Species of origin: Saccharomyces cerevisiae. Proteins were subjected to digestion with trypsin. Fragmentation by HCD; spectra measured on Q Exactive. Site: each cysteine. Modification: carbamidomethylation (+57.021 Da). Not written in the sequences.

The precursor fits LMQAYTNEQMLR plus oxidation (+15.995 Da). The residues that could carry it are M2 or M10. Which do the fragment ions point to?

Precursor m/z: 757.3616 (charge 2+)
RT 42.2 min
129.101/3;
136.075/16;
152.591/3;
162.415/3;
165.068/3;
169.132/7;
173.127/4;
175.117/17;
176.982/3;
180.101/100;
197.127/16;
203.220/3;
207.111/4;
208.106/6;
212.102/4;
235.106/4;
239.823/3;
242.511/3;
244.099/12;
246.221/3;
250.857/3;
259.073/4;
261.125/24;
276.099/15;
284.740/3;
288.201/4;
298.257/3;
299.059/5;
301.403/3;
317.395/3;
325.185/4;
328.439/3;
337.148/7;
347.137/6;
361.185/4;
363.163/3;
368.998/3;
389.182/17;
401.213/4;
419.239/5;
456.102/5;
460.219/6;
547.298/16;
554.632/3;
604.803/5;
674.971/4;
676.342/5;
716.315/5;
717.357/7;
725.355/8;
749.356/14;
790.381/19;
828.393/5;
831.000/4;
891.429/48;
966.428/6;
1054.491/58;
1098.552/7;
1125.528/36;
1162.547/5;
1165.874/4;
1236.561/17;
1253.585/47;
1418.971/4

M2, not M10, is consistent with y7 at 891.429, y8 at 1054.491 and y10 at 1253.585. The modification resides on M2; written in full, LM(+15.99)QAYTNEQMLR.

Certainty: almost certain, 99%
Peak assignments:
y1 175.12
y2 288.20
y3 419.24
y4 547.30
y5 676.34
y6 790.38
y7 891.43
y8 1054.49
y9 1125.53
y10 1253.59
b2 261.13
b3 389.18
b4 460.22
y10-NH3 1236.56
b2-CH4SO 197.13
b3-CH4SO 325.19
a3 361.19
precursor-CH4SO²⁺ 725.36
int(AY-CO) 207.11
int(AY) 235.11
int(M(+15.99)Q) 276.10
int(M(+15.99)QA) 347.14
int(QAY) 363.16
Y immonium 136.08